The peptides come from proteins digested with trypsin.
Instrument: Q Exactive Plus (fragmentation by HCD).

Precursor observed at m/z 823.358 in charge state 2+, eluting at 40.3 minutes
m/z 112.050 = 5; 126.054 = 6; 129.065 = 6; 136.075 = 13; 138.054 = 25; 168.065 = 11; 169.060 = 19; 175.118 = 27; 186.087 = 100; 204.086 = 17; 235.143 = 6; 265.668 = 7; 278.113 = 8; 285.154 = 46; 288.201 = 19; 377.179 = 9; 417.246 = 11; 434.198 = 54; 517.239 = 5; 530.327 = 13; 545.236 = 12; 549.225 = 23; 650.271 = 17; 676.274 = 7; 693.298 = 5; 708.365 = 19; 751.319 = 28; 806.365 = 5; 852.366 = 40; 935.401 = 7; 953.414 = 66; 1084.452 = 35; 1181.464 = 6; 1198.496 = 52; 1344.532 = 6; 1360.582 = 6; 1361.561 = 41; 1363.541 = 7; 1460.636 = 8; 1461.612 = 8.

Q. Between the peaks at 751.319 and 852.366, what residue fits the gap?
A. The match is threonine (T): gap 101.047, residue mass 101.048.

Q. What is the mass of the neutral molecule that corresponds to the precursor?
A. 1644.701 Da, found by subtracting 1.00728 from the m/z and multiplying the difference by 2.

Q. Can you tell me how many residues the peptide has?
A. The peptide is 15 residues long.

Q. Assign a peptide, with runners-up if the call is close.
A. GQVYNMTTTTN[+0.9840]GSDR
Probability: 99%
Other candidates: -

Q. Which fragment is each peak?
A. {"175.118": "y1", "377.179": "y3", "434.198": "y4", "549.225": "y5", "650.271": "y6", "751.319": "y7", "852.366": "y8", "953.414": "y9", "1084.452": "y10", "1198.496": "y11", "1361.561": "y12", "1460.636": "y13", "186.087": "b2", "285.154": "b3", "693.298": "b6", "935.401": "y9-18", "1181.464": "y11-17", "1344.532": "y12-17", "169.060": "b2-17", "545.236": "b5-17", "676.274": "b6-17", "278.113": "internal YN", "136.075": "Y immonium"}

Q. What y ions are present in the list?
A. y1, y3, y4, y5, y6, y7, y8, y9, y10, y11, y12 and y13.

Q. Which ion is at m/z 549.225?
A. The peak at m/z 549.225 is assigned to y5, which represents the last 5 residues (NGSDR), charge 1+.